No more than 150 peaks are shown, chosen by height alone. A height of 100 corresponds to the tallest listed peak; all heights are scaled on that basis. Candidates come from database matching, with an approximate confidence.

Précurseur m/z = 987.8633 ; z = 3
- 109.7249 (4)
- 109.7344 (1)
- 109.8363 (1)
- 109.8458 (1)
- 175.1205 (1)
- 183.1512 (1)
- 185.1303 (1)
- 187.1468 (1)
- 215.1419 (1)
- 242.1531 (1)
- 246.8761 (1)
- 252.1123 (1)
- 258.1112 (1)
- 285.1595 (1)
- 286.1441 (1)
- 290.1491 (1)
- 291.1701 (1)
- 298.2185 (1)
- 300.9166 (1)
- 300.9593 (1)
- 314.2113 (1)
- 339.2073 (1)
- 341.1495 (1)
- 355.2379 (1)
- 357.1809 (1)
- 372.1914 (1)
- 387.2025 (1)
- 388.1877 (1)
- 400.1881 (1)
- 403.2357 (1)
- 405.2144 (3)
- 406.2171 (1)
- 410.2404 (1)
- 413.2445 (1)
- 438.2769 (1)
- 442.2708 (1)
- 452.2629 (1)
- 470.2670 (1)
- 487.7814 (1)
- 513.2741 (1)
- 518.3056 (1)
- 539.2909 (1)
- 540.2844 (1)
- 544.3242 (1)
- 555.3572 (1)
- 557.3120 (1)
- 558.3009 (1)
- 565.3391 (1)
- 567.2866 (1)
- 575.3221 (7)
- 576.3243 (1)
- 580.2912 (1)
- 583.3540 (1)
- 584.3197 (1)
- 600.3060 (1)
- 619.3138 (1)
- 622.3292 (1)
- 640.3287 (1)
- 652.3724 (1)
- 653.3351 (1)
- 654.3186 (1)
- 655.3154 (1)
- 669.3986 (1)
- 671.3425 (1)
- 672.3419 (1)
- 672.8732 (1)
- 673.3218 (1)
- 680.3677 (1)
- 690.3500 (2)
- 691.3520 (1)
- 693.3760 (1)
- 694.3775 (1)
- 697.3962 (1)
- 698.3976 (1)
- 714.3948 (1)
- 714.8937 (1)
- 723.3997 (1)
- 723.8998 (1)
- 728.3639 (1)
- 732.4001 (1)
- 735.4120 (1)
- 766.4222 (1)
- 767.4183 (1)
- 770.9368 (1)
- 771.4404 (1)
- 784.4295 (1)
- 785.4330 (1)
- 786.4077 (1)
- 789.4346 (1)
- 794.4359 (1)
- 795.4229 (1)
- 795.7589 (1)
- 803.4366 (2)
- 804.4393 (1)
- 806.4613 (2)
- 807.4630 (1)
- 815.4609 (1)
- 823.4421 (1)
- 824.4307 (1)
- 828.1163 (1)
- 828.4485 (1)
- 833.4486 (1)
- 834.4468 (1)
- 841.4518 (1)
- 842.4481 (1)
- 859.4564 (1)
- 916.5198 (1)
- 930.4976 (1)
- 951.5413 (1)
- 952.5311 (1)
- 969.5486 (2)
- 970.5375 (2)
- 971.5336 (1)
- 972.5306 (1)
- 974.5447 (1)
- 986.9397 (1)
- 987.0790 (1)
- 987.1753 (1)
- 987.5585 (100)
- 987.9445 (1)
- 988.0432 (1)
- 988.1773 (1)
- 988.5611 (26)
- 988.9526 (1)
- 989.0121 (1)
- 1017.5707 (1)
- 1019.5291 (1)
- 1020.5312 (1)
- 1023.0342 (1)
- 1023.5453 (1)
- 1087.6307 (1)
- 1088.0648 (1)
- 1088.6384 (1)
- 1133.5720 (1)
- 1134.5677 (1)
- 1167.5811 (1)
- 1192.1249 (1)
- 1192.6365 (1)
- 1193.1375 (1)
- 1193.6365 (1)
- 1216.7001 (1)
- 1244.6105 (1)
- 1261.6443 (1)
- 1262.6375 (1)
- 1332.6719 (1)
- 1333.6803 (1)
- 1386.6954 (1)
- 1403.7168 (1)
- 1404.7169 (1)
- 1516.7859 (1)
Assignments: 806.4613 [b7], 1403.7168 [y12], 1332.6719 [y11], 833.4486 [y7], 619.3138 [y5], 807.4630 [b7 13C], 693.3760 [b6], 1261.6443 [y10], 1087.6307 [b10], 1019.5291 [y8], 1133.5720 [y9], 1404.7169 [y12 13C], 714.3948 [b13-H2O^2], 732.4001 [y6], 974.5447 [b9], 1333.6803 [y11 13C], 452.2629 [b8^2], 175.1205 [y1], 403.2357 [y3], 1134.5677 [y9 13C], 771.4404 [b14-H2O^2 13C], 723.3997 [b13^2], 1088.6384 [b10 13C], 694.3775 [b6 13C], 290.1491 [y2], 544.3242 [b10^2], 1262.6375 [y10 13C], 1020.5312 [y8 13C], 580.2912 [b5], 252.1123 [b2], 770.9368 [b14-H2O^2], 567.2866 [y9^2], 714.8937 [b13-H2O^2 13C], 487.7814 [b9^2], 1244.6105 [y10-NH3], 834.4468 [y7 13C], 1516.7859 [y13], 672.8732 [b12^2], 815.4609 [b15^2], 789.4346 [b7-NH3], 723.8998 [b13^2 13C], 1386.6954 [y12-NH3]
Best candidate: NHSIQLLPAIQETIAAQNWTLTDIDR
Assignment confidence: 0.99
Modifications: none
Calculated monoisotopic mass: 2960.5356 Da
Error: +11.0 ppm
Intensity explained: 6%
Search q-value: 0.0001
Stretches of unproven order: N1-H2, S3-Q5, Q11-E12, T22-D23

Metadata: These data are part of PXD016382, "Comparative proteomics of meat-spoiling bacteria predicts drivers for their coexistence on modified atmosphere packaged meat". Recorded for this sample: material: bacterial cells; medium: meat simulation medium; time: exponential growth phase. Cleavage enzyme: trypsin. Instrument: Q Exactive HF-X; fragmentation: HCD.